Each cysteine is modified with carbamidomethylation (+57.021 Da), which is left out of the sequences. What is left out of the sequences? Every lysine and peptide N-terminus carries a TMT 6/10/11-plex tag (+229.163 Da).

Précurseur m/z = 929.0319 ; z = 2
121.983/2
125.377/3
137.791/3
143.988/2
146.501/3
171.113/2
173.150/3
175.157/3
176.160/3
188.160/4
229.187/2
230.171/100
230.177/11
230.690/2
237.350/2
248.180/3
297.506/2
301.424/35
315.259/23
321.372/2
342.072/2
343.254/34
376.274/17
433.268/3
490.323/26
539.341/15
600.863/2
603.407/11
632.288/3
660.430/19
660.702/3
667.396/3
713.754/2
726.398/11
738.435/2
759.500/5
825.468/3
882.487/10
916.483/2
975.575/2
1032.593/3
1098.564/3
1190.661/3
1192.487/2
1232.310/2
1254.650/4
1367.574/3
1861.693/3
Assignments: y1 +K (376.274) | y2 +Y (539.341) | y3 +Q (667.396) | y4 +A (738.435) | y5 +S (825.468) | y6 +G (882.487) | y8 +SE (1098.564) | y10 +GV (1254.650) | b1 +I (343.254) | b2 +F (490.323) | b3 +L (603.407) | b4 +G (660.430) | b5 +V (759.500) | b7 +SE (975.575) | b8 +G (1032.593) | b10 +SA (1190.661) | a1 (315.259) | int LG (171.113) | cleaved tag (230.171)
Putative IDs:
1. IFLGVSEGSAQYK (99%)
Calculated mass: 1856.0449 Da
Precursor mass error: +2.3 ppm
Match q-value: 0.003
Protein: Ryanodine receptor 2 (Ryr2, E9Q401)
Measured neutral mass: 1856.049 Da

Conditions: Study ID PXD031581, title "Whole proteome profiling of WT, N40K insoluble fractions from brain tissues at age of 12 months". The material is from Mus musculus. The sample: run type: fraction series; material: hippocampus; time: 12 months of age; extract: RIPA-insoluble fraction (8 M urea, 2% SDS); tmt mix: wild type and N40K transgenic; fraction: 35. The protease here was trypsin. Fragment spectra were generated by HCD and measured on Q Exactive HF.